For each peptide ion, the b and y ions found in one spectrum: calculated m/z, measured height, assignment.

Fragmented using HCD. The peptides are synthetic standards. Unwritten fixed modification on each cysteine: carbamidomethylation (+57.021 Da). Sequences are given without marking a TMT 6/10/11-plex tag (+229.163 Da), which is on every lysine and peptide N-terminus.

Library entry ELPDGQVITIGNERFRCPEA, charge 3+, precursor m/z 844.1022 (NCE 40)
316.15 : 15 "y3" / 359.21 : 97 "b1" / 468.23 : 9 "y7 2+" / 472.30 : 100 "b2" /
476.18 : 7 "y4" / 569.35 : 2 "b3" / 618.28 : 4 "y10 2+" / 632.28 : 6 "y5" /
674.82 : 3 "y11 2+" / 684.38 : 49 "b4" / 725.35 : 4 "y12 2+" / 741.40 : 25 "b5" /
779.35 : 10 "y6" / 781.89 : 3 "y13 2+" / 831.43 : 4 "y14 2+" / 869.46 : 79 "b6" /
923.97 : 41 "y16 2+" / 935.45 : 4 "y7" / 968.53 : 25 "b7" / 981.48 : 6 "y17 2+" /
1030.00 : 16 "y18 2+" / 1086.55 : 7 "y19 2+" / 1235.56 : 5 "y10" / 1348.64 : 3 "y11" /
1449.69 : 3 "y12"

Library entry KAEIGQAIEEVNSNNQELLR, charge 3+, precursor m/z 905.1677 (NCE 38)
175.12 : 20 "y1" / 288.20 : 6 "y2" / 294.22 : 4 "b1 2+" / 329.74 : 4 "b2 2+" /
394.26 : 44 "b3 2+" / 401.29 : 11 "y3" / 450.80 : 11 "b4 2+" / 479.31 : 20 "b5 2+" /
530.33 : 12 "y4" / 543.34 : 100 "b6 2+" / 578.86 : 78 "b7 2+" / 587.43 : 7 "b1" /
635.40 : 19 "b8 2+" / 658.39 : 2 "y5" / 658.47 : 2 "b2" / 699.92 : 20 "b9 2+" /
764.44 : 12 "b10 2+" / 772.43 : 5 "y6" / 787.51 : 10 "b3" / 813.98 : 1 "b11 2+" /
886.47 : 5 "y7" / 900.59 : 4 "b4" / 957.61 : 5 "b5" / 973.51 : 9 "y8" /
1085.67 : 7 "b6" / 1087.55 : 16 "y9" / 1156.71 : 6 "b7" / 1186.62 : 8 "y10" /
1269.79 : 2 "b8" / 1315.66 : 6 "y11" / 1398.84 : 1 "b9" / 1444.70 : 6 "y12" /
1557.79 : 2 "y13" / 1628.82 : 1 "y14"

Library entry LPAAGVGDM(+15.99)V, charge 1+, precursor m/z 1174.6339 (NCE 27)
265.12 : 2 "y2" / 343.25 : 50 "b1" / 437.17 : 2 "y4" / 440.31 : 4 "b2" /
511.34 : 21 "b3" / 536.24 : 3 "y5" / 582.38 : 37 "b4" / 593.26 : 7 "y6" /
639.40 : 17 "b5" / 664.30 : 8 "y7" / 738.47 : 39 "b6" / 795.49 : 9 "b7" /
832.39 : 100 "y9" / 910.52 : 59 "b8" / 1057.55 : 8 "b9"

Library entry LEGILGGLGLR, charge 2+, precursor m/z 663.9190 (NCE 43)
175.12 : 100 "y1" / 288.20 : 5 "y2" / 343.25 : 42 "b1" / 345.22 : 9 "y3" /
458.31 : 4 "y4" / 472.30 : 27 "b2" / 515.33 : 5 "y5" / 529.32 : 33 "b3" /
572.35 : 12 "y6" / 642.40 : 37 "b4" / 685.44 : 10 "y7" / 755.49 : 11 "b5" /
798.52 : 3 "y8" / 812.51 : 10 "b6" / 855.54 : 26 "y9" / 869.53 : 26 "b7" /
982.61 : 6 "b8" / 984.58 : 19 "y10" / 1039.63 : 9 "b9"

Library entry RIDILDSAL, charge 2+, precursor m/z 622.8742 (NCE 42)
132.10 : 19 "y1" / 203.14 : 9 "y2" / 364.24 : 12 "b4 2+" / 386.27 : 5 "b1" /
420.78 : 14 "b5 2+" / 478.29 : 100 "b6 2+" / 521.81 : 16 "b7 2+" / 614.38 : 23 "b3" /
727.47 : 7 "b4" / 840.55 : 4 "b5" / 955.58 : 15 "b6" / 1042.61 : 4 "b7"

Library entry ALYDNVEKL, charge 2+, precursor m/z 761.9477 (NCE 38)
301.21 : 100 "b1" / 414.29 : 63 "b2" / 489.36 : 45 "y2" / 577.35 : 20 "b3" /
618.40 : 27 "y3" / 692.38 : 62 "b4" / 696.40 : 21 "b8 2+" / 717.47 : 11 "y4" /
806.42 : 25 "b5" / 831.51 : 36 "y5" / 905.49 : 14 "b6" / 946.54 : 15 "y6" /
1034.54 : 17 "b7" / 1109.60 : 21 "y7" / 1222.69 : 13 "y8"

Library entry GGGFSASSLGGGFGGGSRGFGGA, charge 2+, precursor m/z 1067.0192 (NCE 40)
147.08 : 5 "y2" / 204.10 : 15 "y3" / 287.19 : 51 "b1" / 344.21 : 41 "b2" /
351.17 : 7 "y4" / 401.23 : 79 "b3" / 408.19 : 7 "y5" / 485.23 : 3 "y11 2+" /
542.25 : 3 "y13 2+" / 548.30 : 82 "b4" / 564.29 : 11 "y6" / 635.34 : 100 "b5" /
651.32 : 10 "y7" / 706.37 : 65 "b6" / 708.34 : 11 "y8" / 793.40 : 64 "b7" /
822.39 : 23 "y10" / 863.43 : 15 "b18 2+" / 880.44 : 66 "b8" / 969.45 : 9 "y11" /
993.52 : 22 "b9" / 1022.50 : 3 "b22 2+" / 1026.48 : 11 "y12" / 1050.54 : 18 "b10" /
1083.50 : 15 "y13" / 1107.56 : 16 "b11" / 1140.52 : 40 "y14" / 1164.58 : 20 "b12" /
1253.60 : 15 "y15" / 1311.65 : 8 "b13" / 1340.63 : 19 "y16" / 1368.67 : 5 "b14" /
1425.70 : 4 "b15" / 1427.67 : 20 "y17" / 1498.70 : 9 "y18" / 1585.74 : 11 "y19" /
1732.80 : 3 "y20"

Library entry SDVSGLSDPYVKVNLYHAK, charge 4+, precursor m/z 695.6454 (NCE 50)
292.69 : 8 "y3 2+" / 317.20 : 11 "b1" / 376.28 : 46 "y1" / 432.23 : 100 "b2" /
447.31 : 62 "y2" / 531.30 : 27 "b3" / 584.37 : 21 "y3" / 618.33 : 32 "b4" /
675.35 : 67 "b5" / 747.44 : 7 "y4" / 788.44 : 12 "b6" / 853.97 : 1 "b12 2+" /
860.52 : 2 "y5" / 875.47 : 5 "b7" / 960.53 : 1 "b14 2+" / 974.56 : 2 "y6" /
990.49 : 28 "b8" / 1073.63 : 1 "y7" / 1250.61 : 1 "b10"

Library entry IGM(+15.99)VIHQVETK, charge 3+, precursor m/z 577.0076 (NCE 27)
343.25 : 2 "b1" / 376.28 : 15 "y1" / 417.25 : 10 "y5 2+" / 448.76 : 55 "b6 2+" /
477.32 : 27 "y2" / 485.78 : 47 "y6 2+" / 512.79 : 100 "b7 2+" / 542.32 : 2 "y7 2+" /
547.31 : 7 "b3" / 562.33 : 61 "b8 2+" / 591.86 : 2 "y8 2+" / 606.37 : 68 "y3" /
626.85 : 25 "b9 2+" / 646.38 : 20 "b4" / 677.37 : 4 "b10 2+" / 693.88 : 2 "y10 2+" /
705.43 : 61 "y4" / 759.46 : 29 "b5" / 833.49 : 29 "y5" / 896.52 : 14 "b6" /
970.55 : 9 "y6"

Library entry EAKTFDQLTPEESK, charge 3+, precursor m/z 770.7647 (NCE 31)
359.21 : 4 "b1" / 376.28 : 3 "y1" / 394.26 : 2 "b3 2+" / 409.73 : 24 "y5 2+" /
444.78 : 3 "b4 2+" / 460.25 : 7 "y6 2+" / 463.31 : 12 "y2" / 518.32 : 6 "b5 2+" /
575.83 : 100 "b6 2+" / 592.35 : 19 "y3" / 639.86 : 37 "b7 2+" / 696.40 : 54 "b8 2+" /
721.39 : 14 "y4" / 746.92 : 96 "b9 2+" / 795.45 : 3 "b10 2+" / 818.45 : 85 "y5" /
859.97 : 7 "b11 2+" / 919.49 : 16 "y6" / 924.49 : 3 "b12 2+" / 976.54 : 3 "y13 2+" /
1032.58 : 5 "y7" / 1150.65 : 3 "b6" / 1160.64 : 9 "y8" / 1275.66 : 1 "y9" /
1391.79 : 2 "b8" / 1492.84 : 2 "b9"

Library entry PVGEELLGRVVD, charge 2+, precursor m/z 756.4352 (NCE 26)
233.11 : 2 "y2" / 426.29 : 6 "b2" / 545.30 : 5 "y5" / 590.85 : 16 "b9 2+" /
612.36 : 7 "b4" / 640.38 : 18 "b10 2+" / 689.92 : 100 "b11 2+" / 741.40 : 14 "b5" /
771.47 : 10 "y7" / 854.48 : 8 "b6" / 900.51 : 7 "y8" / 967.57 : 8 "b7" /
1024.59 : 3 "b8" / 1029.56 : 3 "y9" / 1086.58 : 11 "y10" / 1185.65 : 3 "y11"

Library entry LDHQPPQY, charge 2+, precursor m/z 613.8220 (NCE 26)
182.08 : 2 "y1" / 310.14 : 1 "y2" / 362.20 : 14 "b4 2+" / 407.19 : 12 "y3" /
410.73 : 8 "b5 2+" / 458.28 : 7 "b2" / 504.25 : 90 "y4" / 523.29 : 20 "b7 2+" /
595.34 : 23 "b3" / 632.30 : 2 "y5" / 723.40 : 100 "b4" / 769.36 : 1 "y6" /
820.45 : 5 "b5"

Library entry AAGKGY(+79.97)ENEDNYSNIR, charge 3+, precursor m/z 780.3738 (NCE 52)
175.12 : 100 "y1" / 288.20 : 20 "y2" / 301.21 : 79 "b1" / 372.24 : 32 "b2" /
393.77 : 10 "b4 2+" / 402.25 : 10 "y3" / 422.28 : 14 "b5 2+" / 429.27 : 19 "b3" /
489.28 : 10 "y4" / 543.79 : 4 "b6 2+" / 608.31 : 1 "b7 2+" / 652.34 : 6 "y5" /
665.33 : 3 "b8 2+" / 766.38 : 21 "y6" / 787.37 : 2 "b10 2+" / 881.41 : 4 "y7" /
1124.50 : 2 "y9"

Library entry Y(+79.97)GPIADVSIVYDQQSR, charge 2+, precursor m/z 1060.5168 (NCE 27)
175.12 : 19 "y1" / 262.15 : 10 "y2" / 390.21 : 9 "y3" / 473.20 : 34 "b1" /
518.27 : 100 "y4" / 530.22 : 16 "b2" / 633.30 : 14 "y5" / 740.36 : 21 "b4" /
796.36 : 29 "y6" / 811.40 : 21 "b5" / 895.43 : 25 "y7" / 926.42 : 77 "b6" /
1008.51 : 9 "y8" / 1025.49 : 27 "b7" / 1095.54 : 28 "y9" / 1112.52 : 7 "b8" /
1194.61 : 52 "y10" / 1225.61 : 8 "b9" / 1309.64 : 12 "y11" / 1324.68 : 22 "b10" /
1380.68 : 10 "y12" / 1487.74 : 6 "b11" / 1590.81 : 4 "y14" / 1602.77 : 28 "b12" /
1647.83 : 12 "y15"